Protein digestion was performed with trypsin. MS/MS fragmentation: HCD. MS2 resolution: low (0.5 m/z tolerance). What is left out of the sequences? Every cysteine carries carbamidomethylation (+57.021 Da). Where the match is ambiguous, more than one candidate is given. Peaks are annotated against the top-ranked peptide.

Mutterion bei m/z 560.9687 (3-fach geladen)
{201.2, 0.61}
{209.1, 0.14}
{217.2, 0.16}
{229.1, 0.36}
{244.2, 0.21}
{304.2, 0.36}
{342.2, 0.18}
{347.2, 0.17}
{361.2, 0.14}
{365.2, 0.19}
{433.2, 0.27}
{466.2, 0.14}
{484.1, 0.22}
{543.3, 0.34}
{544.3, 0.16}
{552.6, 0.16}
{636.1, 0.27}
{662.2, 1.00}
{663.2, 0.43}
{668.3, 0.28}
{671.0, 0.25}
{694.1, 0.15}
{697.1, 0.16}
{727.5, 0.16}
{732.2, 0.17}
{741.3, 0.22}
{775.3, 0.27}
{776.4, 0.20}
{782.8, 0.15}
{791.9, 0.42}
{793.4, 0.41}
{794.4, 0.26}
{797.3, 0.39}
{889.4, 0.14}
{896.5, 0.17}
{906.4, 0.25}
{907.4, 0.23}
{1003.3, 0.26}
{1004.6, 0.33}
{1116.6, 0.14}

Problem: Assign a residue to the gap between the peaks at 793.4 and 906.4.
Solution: The difference is 113.0, which corresponds to leucine or isoleucine (L/I), residue mass 113.1.

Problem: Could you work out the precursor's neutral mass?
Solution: 1679.884 Da, obtained as 3 × (m/z − 1.00728).

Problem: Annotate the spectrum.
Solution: y(2) +ER 304.2, y(3) +E 433.2, y(3)++ 217.2, y(5) +TQ 662.2, y(6) +L 775.3, y(8) +DI 1003.3, y(9) +I 1116.6, y(12)++ +LNH 741.3, y(13)++ +T 791.9, b(2) +VT 201.2, b(7) 793.4, b(8) +I 906.4, y(5) isotope 663.2, b(7) isotope 794.4

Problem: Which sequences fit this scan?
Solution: VTLNHIDILTQEER
Confidence in the match: 99%
Alternatives: none close

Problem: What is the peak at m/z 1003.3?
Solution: The ion at m/z 1003.3 is y(8), corresponding to the last 8 residues (DILTQEER), charge 1+.

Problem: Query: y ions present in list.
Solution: y2, y3, y5, y6, y8, y9, y12 and y13.